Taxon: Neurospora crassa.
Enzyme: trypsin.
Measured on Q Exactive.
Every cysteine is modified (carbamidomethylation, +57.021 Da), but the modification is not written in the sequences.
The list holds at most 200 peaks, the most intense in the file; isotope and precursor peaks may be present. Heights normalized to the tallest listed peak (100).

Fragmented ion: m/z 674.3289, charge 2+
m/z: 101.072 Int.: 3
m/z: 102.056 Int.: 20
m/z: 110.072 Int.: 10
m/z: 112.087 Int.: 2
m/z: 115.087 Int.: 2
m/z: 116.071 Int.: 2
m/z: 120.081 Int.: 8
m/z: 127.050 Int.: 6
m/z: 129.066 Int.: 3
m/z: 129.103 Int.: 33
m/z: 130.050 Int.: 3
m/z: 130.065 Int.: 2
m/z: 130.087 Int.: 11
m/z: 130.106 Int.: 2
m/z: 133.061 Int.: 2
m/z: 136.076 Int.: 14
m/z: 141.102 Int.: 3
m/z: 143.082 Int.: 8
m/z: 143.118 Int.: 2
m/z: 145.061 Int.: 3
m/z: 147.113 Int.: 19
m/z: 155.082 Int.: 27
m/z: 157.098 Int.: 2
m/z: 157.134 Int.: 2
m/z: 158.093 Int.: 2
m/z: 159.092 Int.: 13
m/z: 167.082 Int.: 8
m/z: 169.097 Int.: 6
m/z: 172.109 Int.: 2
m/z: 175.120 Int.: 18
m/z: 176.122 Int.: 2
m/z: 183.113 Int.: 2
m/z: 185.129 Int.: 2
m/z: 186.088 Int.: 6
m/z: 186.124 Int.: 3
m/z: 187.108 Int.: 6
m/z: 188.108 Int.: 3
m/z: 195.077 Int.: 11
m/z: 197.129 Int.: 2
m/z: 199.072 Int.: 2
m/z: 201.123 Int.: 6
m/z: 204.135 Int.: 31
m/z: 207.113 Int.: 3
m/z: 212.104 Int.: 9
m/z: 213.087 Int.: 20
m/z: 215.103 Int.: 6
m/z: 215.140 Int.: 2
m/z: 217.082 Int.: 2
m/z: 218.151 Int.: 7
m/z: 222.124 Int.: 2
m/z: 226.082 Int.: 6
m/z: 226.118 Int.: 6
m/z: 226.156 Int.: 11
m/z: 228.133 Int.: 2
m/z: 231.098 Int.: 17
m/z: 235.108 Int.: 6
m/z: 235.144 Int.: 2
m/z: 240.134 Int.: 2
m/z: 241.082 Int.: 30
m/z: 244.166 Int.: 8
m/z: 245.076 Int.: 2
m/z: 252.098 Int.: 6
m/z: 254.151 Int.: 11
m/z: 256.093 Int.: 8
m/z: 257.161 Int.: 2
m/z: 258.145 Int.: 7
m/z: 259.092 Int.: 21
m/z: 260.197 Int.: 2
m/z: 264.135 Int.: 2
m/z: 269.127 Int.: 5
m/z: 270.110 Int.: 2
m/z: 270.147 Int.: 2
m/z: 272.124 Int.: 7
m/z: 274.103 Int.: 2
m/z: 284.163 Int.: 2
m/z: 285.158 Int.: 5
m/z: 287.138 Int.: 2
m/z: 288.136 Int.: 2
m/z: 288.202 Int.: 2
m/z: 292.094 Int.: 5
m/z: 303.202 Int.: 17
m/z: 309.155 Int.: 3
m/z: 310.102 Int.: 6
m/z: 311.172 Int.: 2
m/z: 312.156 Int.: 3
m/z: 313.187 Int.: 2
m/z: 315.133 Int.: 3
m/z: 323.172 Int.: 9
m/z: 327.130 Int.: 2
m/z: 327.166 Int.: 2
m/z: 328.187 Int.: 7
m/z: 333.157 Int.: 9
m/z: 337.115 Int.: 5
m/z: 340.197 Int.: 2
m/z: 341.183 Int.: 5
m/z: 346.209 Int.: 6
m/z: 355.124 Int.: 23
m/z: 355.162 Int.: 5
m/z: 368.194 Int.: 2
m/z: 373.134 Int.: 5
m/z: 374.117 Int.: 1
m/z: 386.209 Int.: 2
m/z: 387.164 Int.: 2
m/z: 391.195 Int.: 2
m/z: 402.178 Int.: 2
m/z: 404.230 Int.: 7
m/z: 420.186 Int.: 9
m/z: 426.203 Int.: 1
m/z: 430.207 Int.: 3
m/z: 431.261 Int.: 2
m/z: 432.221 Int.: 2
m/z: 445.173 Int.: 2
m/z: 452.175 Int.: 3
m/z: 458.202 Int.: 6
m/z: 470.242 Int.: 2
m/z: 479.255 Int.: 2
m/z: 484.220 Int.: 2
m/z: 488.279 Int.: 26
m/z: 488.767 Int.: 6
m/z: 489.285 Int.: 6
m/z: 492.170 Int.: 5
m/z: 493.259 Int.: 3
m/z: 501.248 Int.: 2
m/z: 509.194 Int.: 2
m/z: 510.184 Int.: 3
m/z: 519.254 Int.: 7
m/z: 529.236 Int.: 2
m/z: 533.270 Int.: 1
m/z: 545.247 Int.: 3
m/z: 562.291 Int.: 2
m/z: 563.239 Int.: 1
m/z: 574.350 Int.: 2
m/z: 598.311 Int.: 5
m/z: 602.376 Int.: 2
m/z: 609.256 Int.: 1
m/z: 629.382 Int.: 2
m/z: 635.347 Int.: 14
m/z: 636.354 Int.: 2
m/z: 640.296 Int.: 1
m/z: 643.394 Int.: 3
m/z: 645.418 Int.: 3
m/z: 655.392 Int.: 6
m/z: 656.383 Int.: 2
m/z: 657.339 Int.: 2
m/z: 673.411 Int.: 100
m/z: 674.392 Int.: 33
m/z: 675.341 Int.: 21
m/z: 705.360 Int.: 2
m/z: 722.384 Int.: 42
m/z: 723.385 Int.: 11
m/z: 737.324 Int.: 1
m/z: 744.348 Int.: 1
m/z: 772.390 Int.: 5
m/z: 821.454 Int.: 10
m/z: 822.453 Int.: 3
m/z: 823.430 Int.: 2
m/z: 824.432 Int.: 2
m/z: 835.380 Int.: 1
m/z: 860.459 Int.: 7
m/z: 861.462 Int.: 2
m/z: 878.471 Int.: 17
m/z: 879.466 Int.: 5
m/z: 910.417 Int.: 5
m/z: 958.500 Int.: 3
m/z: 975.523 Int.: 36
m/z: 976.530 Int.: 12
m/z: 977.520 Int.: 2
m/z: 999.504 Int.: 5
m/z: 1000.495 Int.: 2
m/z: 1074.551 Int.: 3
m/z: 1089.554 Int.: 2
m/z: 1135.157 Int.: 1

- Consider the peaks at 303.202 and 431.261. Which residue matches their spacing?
  Observed 128.059, residue mass 128.059, matched to glutamine (Q).

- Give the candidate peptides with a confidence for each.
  {"EENPGVSFGQVGK": "99%"}

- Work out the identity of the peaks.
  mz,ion
147.113,y1
204.135,y2
303.202,y3
431.261,y4
488.279,y5
635.347,y6
722.384,y7
821.454,y8
878.471,y9
975.523,y10
1089.554,y11
259.092,b2
373.134,b3
129.103,y1-H2O
130.087,y1-NH3
186.124,y2-H2O
187.108,y2-NH3
705.360,y7-NH3
860.459,y9-H2O
958.500,y10-NH3
479.255,y10-H2O++
241.082,b2-H2O
355.124,b3-H2O
452.175,b4-H2O
509.194,b5-H2O
510.184,b5-NH3
609.256,b6-NH3
102.056,a1
231.098,a2
155.082,int. PG
157.098,int. GV
158.093,int. GQ-CO
186.088,int. GQ
207.113,int. SF-CO
212.104,int. NP
228.133,int. QV
235.108,int. SF
254.151,int. PGV
333.157,int. FGQ
341.183,int. PGVS
368.194,int. NPGV
391.195,int. GVSF
420.186,int. SFGQ
432.221,int. FGQV
101.072,imm Q
120.081,imm F
489.285,y5 M+1
636.354,y6 M+1
723.385,y7 M+1
822.453,y8 M+1
861.462,y9-H2O M+1
976.530,y10 M+1

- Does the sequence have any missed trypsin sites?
  No, none.

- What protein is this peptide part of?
  Non-histone chromosomal protein 6 (nhp-1, Q7S045), residues 46 to 58 (shared; other genes: 1).